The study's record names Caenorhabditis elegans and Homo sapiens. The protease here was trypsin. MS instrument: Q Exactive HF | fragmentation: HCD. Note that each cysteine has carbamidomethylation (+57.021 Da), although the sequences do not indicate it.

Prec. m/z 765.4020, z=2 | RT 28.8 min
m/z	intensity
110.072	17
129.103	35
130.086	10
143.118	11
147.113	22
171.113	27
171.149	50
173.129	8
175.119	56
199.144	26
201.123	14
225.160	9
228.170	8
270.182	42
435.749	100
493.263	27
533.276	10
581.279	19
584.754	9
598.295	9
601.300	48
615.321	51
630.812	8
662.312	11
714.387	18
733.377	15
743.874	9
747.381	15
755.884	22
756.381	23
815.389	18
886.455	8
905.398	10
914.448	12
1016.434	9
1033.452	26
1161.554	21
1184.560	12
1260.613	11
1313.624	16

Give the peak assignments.
  143.118 a2
  171.113 b2
  175.119 y1
  270.182 b3
  581.279 y10(2+)
  630.812 y11(2+)
  662.312 y6
  905.398 y8
  1016.434 y9-NH3
  1033.452 y9
  1161.554 y10
  1260.613 y11

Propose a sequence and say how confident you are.
1. AVVVKQQDEGVSDR (confident)

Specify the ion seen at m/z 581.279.
That's y10(2+) at m/z 581.279, in other words the last 10 residues (KQQDEGVSDR), charge 2+.